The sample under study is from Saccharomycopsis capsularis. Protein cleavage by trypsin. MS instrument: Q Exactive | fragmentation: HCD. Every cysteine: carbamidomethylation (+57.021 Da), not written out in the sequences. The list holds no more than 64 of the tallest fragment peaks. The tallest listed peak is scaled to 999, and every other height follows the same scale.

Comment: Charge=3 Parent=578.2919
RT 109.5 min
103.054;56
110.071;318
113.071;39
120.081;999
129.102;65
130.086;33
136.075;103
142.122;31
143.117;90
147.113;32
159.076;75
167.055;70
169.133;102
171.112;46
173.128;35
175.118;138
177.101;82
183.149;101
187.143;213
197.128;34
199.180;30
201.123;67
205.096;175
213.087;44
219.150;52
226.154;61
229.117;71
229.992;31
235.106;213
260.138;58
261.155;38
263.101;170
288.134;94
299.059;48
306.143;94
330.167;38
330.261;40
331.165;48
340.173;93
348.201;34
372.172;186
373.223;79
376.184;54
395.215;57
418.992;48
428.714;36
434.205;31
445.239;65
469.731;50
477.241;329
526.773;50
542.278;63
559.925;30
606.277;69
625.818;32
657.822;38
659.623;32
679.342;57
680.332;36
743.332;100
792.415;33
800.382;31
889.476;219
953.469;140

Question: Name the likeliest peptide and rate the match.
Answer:
#1 FGTIDFVPIHYMHR: confident

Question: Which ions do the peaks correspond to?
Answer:
120.081  F immonium
477.241  y_7^2+
110.071  H immonium
235.106  internal DF-CO
372.172  y_5^2+
205.096  b_2
263.101  internal DF
953.469  y_7
175.118  y_1
136.075  Y immonium
169.133  internal VP-CO
743.332  y_5
288.134  b_3-H2O
306.143  b_3
177.101  a_2
159.076  internal GT
229.117  internal ID
606.277  y_4
201.123  internal ID-CO
376.184  internal IDF
526.773  y_8^2+
657.822  y_10^2+
428.714  y_6^2+
348.201  internal PIH
197.128  internal VP

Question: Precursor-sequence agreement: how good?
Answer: Expected m/z 578.2925; deviation -1.0 ppm.

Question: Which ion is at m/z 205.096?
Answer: m/z 205.096 represents b_2, namely the first 2 residues (FG), charge 1+.

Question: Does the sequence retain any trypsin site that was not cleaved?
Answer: No missed sites.

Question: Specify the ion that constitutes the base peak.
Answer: The peak at m/z 120.081 belongs to F immonium, i.e. the immonium ion of phenylalanine.